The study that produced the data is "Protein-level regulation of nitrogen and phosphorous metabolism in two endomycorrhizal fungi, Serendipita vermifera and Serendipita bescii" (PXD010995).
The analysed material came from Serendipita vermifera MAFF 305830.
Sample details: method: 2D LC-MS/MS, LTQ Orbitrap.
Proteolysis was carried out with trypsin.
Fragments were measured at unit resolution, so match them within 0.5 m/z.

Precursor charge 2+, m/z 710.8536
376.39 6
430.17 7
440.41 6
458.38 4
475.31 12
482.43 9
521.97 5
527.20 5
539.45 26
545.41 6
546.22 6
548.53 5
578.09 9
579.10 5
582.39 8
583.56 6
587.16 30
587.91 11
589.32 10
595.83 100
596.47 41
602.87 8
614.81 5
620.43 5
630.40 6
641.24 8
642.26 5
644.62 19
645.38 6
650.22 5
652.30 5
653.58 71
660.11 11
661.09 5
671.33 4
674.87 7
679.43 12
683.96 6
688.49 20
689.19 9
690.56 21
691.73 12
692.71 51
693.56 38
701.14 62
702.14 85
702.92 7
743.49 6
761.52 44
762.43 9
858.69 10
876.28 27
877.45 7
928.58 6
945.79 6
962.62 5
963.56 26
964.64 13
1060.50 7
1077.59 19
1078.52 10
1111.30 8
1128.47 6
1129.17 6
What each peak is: 475.31 -> y4, 589.32 -> y5 +N, 690.56 -> y6 +T, 761.52 -> y7 +A, 876.28 -> y8 +D, 963.56 -> y9 +S, 482.43 -> y9^2+, 1077.59 -> y10 +N, 539.45 -> y10^2+, 595.83 -> y11^2+ +L, 653.58 -> y12^2+ +D, 545.41 -> b5, 660.11 -> b6 +D, 743.49 -> y7-H2O, 1060.50 -> y10-NH3, 527.20 -> b5-H2O, 1128.47 -> b11-H2O, 430.17 -> a4, 702.14 -> prec-H2O^2+, 661.09 -> b6 iso1, 691.73 -> y6 iso1, 762.43 -> y7 iso1, 877.45 -> y8 iso1, 964.64 -> y9 iso1, 1078.52 -> y10 iso1
Suggested sequence: DDLNSDATNTVKK (0.99)
Monoisotopic mass: 1419.6842 Da
Bond coverage: 9 of 12
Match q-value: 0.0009
Source protein: Glyoxal oxidase (M408DRAFT_77965, A0A0C3AT25)
Location: 500-512
Organism: Serendipita vermifera